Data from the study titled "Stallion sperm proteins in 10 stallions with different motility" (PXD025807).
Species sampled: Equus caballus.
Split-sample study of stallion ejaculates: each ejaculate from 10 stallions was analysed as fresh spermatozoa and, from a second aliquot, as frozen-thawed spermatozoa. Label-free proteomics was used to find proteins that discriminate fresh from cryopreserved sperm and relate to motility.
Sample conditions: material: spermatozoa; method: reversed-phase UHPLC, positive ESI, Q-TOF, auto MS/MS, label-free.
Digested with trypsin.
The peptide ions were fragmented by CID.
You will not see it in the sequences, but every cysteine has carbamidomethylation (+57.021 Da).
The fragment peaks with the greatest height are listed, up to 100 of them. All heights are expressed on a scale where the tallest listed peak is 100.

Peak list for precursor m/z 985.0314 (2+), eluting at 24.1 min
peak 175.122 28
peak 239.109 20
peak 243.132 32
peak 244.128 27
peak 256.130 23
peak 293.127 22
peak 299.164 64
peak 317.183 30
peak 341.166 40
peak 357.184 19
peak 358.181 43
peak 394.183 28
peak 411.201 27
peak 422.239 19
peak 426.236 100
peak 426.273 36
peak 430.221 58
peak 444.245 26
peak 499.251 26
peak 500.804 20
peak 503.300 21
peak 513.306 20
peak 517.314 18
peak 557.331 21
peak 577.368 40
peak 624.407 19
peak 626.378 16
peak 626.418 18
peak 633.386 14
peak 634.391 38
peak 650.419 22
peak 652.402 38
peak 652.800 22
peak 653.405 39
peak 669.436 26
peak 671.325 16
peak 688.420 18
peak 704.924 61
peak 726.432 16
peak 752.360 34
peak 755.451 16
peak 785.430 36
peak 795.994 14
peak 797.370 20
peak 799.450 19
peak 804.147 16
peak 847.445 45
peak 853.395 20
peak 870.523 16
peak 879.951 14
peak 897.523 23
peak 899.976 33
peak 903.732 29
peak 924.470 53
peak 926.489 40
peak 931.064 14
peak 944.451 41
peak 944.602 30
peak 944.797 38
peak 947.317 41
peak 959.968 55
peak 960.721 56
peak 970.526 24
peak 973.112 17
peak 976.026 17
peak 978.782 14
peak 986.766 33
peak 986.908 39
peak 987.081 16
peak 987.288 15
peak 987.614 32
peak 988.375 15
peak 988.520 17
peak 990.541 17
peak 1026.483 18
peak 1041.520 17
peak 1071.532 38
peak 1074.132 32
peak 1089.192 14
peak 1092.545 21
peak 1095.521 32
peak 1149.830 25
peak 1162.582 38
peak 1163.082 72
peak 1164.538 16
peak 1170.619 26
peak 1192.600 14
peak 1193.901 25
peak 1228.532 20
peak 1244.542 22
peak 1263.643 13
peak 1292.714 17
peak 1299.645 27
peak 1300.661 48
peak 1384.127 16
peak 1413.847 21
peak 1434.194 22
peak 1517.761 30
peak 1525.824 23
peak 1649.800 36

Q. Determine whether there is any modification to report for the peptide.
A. None to report.

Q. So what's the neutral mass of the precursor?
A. First m/z − 1.00728, then × 2: 1968.048 Da.

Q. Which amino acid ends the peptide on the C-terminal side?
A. Arginine, written R.

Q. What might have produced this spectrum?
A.
* LGTATLLEVSHGLCTLQR (prob. 99%)

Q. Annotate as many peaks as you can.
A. 175.122 -> y_1, 426.236 -> b_5-H2O, 444.245 -> b_5, 517.314 -> y_4, 557.331 -> b_6, 652.402 -> b_7-H2O, 799.450 -> b_8, 847.445 -> y_7, 899.976 -> y_16²⁺, 976.026 -> parent-H2O²⁺, 1071.532 -> y_9, 1170.619 -> y_10, 1292.714 -> b_13, 1299.645 -> y_11, 1525.824 -> y_13

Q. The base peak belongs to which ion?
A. m/z 426.236, ion b_5-H2O, the first 5 residues (LGTAT), charge 1+ after loss of water.

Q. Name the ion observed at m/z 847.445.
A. m/z 847.445 is labelled y_7, which refers to the last 7 residues (GLCTLQR), charge 1+.

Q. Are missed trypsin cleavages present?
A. Zero missed sites.